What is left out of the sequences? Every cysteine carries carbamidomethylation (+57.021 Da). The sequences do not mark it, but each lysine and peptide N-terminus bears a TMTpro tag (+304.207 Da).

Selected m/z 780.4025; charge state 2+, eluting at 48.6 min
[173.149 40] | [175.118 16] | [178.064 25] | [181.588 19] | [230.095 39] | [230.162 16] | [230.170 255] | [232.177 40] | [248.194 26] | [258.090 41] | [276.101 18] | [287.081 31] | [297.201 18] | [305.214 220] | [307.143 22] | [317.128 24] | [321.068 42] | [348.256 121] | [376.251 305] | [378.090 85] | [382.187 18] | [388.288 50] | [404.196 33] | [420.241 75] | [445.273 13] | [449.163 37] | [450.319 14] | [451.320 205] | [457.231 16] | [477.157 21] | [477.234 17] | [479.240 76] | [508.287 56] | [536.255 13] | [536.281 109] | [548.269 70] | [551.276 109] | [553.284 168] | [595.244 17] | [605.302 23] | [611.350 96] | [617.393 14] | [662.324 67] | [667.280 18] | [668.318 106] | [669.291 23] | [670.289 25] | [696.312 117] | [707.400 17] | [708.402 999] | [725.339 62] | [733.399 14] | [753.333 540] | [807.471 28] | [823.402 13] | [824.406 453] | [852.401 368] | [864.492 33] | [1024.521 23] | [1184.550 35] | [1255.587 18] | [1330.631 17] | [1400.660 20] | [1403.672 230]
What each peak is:
- 230.095: int PC-CO
- 258.090: int PC
- 305.214: whole tag
- 317.128: int CGV
- 321.068: int CC
- 348.256: a1
- 376.251: b1
- 378.090: int CCG
- 451.320: y1
- 477.157: int CCGV
- 508.287: a2
- 536.281: b2
- 611.350: y2
- 668.318: a3
- 696.312: b3
- 708.402: y3
- 725.339: a4
- 753.333: b4
- 807.471: y4
- 824.406: a5
- 852.401: b5
- 864.492: y5
- 1024.521: y6
- 1184.550: y7
Sequence: ACCGVPCK (0.99)
Modified residues: only the fixed ones | Precursor mass error: -0.7 ppm | Intensity explained: 70% | Cleavages seen: 7 of 7 | From protein: Collagen alpha-3(VI) chain (Col6a3, E9PWQ3) | Position in protein: 2025-2032 | Neutral mass: 1558.790 Da

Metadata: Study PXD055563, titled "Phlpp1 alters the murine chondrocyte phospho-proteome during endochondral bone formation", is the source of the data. organism=Mus musculus. Sample conditions: material: chondrocytes; extract: total protein (unenriched); fraction: 07. Protein cleavage by trypsin. MS used: Orbitrap Fusion Lumos.